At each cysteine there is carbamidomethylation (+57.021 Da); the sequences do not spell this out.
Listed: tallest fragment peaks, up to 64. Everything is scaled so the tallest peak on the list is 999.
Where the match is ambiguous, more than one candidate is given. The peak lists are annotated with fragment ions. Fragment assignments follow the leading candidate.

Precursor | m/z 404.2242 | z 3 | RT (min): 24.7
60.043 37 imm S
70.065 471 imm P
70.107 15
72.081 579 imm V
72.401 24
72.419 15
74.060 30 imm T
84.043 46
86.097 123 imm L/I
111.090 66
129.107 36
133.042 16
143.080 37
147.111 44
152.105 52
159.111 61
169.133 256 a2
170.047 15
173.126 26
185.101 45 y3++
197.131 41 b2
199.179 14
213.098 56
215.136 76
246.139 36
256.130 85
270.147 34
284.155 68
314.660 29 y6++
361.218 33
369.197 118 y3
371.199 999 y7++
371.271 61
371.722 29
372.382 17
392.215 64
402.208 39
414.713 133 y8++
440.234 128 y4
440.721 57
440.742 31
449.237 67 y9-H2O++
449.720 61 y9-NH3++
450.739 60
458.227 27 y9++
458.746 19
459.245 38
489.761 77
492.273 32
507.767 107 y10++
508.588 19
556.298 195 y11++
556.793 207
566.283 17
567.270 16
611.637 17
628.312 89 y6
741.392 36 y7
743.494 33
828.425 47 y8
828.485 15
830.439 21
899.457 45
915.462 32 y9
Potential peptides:
#1 VPVSSLSTAHGR (prob. 0.99)
PTMs: none | Chemical formula: C51H87N17O17 | Precursor mass error: +3.5 ppm | Matched intensity: 67% | Bond coverage: 8 of 11 | Protein match: A24 family peptidase (pppA, I3R8U1) | Position in protein: 169-180 | Protein's organism: Haloferax mediterranei | Precursor neutral mass: 1209.651 Da

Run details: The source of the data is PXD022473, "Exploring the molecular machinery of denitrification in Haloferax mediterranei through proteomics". Species sampled: Haloferax mediterranei ATCC 33500. Sample conditions: strain: R-4 (ATCC 33500); material: membrane fraction (detergent micelles); genotype: wild type; treatment: anaerobic with 50 mM nitrate (denitrifying); time: 6 days anaerobic incubation; medium: 20% salt water with 0.5% yeast extract; extract: Triton X-100 solubilised membrane proteins; method: reversed-phase peptide LC, positive ESI QTOF, Auto MS/MS. Protease for the digest: trypsin. The peptide ions were fragmented by CID.